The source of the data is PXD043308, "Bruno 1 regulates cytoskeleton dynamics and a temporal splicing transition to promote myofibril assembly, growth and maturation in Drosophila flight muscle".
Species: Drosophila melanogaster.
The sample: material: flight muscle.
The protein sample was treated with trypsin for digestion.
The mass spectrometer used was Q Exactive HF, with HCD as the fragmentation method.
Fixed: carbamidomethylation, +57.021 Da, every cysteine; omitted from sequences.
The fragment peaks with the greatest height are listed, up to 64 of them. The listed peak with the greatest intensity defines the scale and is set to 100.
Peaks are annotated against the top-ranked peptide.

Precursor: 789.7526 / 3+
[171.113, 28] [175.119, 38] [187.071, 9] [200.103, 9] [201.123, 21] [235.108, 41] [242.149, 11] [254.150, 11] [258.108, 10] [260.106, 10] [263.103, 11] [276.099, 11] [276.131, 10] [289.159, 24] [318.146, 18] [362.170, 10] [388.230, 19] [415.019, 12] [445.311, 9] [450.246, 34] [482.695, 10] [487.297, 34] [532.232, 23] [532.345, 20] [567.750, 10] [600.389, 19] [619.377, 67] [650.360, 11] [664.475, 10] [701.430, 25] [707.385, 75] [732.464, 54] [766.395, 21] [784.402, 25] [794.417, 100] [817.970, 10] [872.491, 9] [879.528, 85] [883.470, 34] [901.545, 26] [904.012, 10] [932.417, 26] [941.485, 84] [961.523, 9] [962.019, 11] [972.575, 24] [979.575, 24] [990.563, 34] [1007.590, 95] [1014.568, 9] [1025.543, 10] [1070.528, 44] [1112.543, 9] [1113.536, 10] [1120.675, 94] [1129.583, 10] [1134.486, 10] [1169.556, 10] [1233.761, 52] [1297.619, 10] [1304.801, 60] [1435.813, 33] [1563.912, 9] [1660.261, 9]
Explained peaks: {"445.311": "y4", "532.345": "y5 +S", "619.377": "y6 +S", "732.464": "y7 +I", "879.528": "y8 +F", "1007.590": "y9 +Q", "1120.675": "y10 +L", "1233.761": "y11 +L", "1304.801": "y12 +A", "1435.813": "y13 +M", "1563.912": "y14 +Q", "817.970": "y15²⁺ +A", "904.012": "y17²⁺ +AT", "961.523": "y18²⁺ +D", "1025.543": "y19²⁺ +Q", "171.113": "b2 +VA", "318.146": "b3 +M[+15.9949]", "932.417": "b9", "1134.486": "b11 +MA", "990.563": "y9-NH3", "254.150": "b3-CH4SO", "187.071": "internal DA", "200.103": "internal AQ", "201.123": "internal IS", "242.149": "internal LQ", "260.106": "internal QM", "276.099": "internal M[+15.9949]Q", "962.019": "y18²⁺ iso1"}
Likeliest peptide: VAM[+15.9949]QDATAQMALLQFISSGLKK
Reliability: confident, 99%
Matched intensity: 48%
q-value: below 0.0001
Further peaks fit a co-eluting peptide: DFVLHTAVNDGQEFSGSIFQR (3+), giving y1 175.119, b2 263.103, b3 362.170, y3 450.246, y5 650.360, y6 707.385, b7 784.402, y7 794.417, b8 883.470, y8 941.485, y9 1070.528, b10 1112.543, b11 1169.556, b12 1297.619